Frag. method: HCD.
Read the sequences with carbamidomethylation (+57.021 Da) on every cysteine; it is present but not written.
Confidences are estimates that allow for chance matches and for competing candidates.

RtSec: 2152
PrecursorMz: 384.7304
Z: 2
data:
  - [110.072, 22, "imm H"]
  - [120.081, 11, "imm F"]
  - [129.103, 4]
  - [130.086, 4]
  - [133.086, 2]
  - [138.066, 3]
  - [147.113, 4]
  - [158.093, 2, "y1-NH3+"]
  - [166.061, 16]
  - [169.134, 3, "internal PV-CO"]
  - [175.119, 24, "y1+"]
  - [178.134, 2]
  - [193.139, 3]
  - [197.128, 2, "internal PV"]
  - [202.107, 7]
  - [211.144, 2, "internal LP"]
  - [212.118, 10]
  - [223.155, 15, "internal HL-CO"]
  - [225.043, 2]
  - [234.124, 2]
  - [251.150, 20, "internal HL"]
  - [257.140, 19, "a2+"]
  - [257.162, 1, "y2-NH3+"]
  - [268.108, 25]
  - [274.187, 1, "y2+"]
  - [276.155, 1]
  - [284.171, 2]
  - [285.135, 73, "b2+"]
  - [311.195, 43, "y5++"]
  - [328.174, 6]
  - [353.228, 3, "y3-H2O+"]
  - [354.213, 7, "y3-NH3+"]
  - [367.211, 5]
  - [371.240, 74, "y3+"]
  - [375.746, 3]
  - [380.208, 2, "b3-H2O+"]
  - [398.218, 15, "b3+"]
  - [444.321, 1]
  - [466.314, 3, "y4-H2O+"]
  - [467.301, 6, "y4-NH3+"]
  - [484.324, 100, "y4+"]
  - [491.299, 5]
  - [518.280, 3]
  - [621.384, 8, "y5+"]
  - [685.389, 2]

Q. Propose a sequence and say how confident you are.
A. FHLPVR [99%]

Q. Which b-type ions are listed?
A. b2 and b3.